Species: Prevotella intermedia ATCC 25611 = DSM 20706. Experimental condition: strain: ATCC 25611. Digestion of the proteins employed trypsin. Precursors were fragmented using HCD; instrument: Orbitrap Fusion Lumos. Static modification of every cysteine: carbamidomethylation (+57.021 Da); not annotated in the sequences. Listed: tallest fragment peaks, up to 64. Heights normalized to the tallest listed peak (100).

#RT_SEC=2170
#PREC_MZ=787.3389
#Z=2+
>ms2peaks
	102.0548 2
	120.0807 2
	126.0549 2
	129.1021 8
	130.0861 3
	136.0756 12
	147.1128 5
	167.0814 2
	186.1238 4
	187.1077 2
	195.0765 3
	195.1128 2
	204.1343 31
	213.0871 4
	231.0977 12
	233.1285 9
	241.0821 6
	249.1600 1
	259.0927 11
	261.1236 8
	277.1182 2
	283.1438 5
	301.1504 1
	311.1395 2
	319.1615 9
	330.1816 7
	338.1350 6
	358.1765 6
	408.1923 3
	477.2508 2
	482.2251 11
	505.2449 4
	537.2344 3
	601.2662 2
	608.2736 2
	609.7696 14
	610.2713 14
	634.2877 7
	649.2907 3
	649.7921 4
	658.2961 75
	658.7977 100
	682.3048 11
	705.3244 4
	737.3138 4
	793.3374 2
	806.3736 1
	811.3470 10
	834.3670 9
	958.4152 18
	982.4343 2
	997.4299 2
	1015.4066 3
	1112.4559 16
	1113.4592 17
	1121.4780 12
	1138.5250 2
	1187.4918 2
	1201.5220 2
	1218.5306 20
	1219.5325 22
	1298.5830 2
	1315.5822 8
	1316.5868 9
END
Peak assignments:
102.05: a1
120.08: imm(F)
129.10: y1-H2O
130.09: y1-NH3
136.08: imm(Y)
147.11: y1
186.12: y2-H2O
187.11: y2-NH3
195.11: internal PP
204.13: y2
231.10: a2
233.13: internal PY-CO
241.08: b2-H2O
259.09: b2
261.12: internal PY
277.12: internal FE
283.14: internal YF-CO
301.15: y3-H2O
311.14: internal YF
319.16: y3
338.14: b3-H2O
358.18: internal PPY
408.19: internal PYF
482.23: y4
505.24: internal PPYF
537.23: internal PYFE
608.27: internal PYFEA
609.77: y10++
610.27: y10++ M+1
634.29: internal PPYFE
649.29: y11-H2O++
649.79: y11-H2O++ M+1
658.30: y11++
658.80: y11++ M+1
682.30: y6
705.32: internal PPYFEA
737.31: internal PYFEAE
793.34: y7-H2O
811.35: y7
958.42: y8
1121.48: y9
1218.53: y10
1219.53: y10 M+1
1315.58: y11
1316.59: y11 M+1
ID: EEPPYFEAEYDGK (99%)
Calculated mass: 1572.6620 Da
Precursor error: +0.8 ppm
Bonds covered: 10 of 12
Order not fixed by the main ion series: A8-E9